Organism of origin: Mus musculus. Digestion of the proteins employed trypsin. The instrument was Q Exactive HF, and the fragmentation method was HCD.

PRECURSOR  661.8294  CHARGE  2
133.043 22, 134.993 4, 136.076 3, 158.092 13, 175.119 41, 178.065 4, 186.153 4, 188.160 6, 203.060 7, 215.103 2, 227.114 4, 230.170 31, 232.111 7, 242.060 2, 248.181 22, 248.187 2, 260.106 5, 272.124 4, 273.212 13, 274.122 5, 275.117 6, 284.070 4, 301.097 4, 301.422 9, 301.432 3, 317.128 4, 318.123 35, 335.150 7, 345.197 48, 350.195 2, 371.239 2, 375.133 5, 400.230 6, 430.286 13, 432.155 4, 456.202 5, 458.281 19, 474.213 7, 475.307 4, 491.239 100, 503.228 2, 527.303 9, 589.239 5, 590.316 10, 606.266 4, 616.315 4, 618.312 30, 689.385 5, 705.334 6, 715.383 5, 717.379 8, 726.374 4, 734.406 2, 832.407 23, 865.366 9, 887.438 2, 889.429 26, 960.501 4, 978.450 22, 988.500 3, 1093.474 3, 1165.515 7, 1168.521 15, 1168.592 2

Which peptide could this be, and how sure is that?
[TMT6plex]-DIC[Carbamidomethyl]VDGVC[Carbamidomethyl]R 0.90

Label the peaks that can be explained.
175.119 -> y1+ | 335.150 -> y2+ | 491.239 -> y4+ | 606.266 -> y5+ | 705.334 -> y6+ | 865.366 -> y7+ | 978.450 -> y8+ | 345.197 -> b1+ | 458.281 -> b2+ | 618.312 -> b3+ | 717.379 -> b4+ | 832.407 -> b5+ | 889.429 -> b6+ | 988.500 -> b7+ | 158.092 -> y1-NH3+ | 318.123 -> y2-NH3+ | 474.213 -> y4-NH3+ | 589.239 -> y5-NH3+ | 430.286 -> a2+ | 590.316 -> a3+ | 689.385 -> a4+ | 960.501 -> a7+ | 215.103 -> internal VD | 232.111 -> internal C[Carbamidomethyl]V-CO | 260.106 -> internal C[Carbamidomethyl]V | 272.124 -> internal VDG | 274.122 -> internal IC[Carbamidomethyl] | 317.128 -> internal GVC[Carbamidomethyl] | 375.133 -> internal C[Carbamidomethyl]VD | 432.155 -> internal C[Carbamidomethyl]VDG | 133.043 -> immonium C(cam) | 230.170 -> intact tag

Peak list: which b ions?
b1, b2, b3, b4, b5, b6 and b7.

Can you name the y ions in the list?
y1, y2, y4, y5, y6, y7 and y8.

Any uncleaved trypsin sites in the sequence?
Zero missed sites.

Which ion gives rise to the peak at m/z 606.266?
The ion y5+ gives the peak at m/z 606.266; it corresponds to the last 5 residues (DGVCR), charge 1+.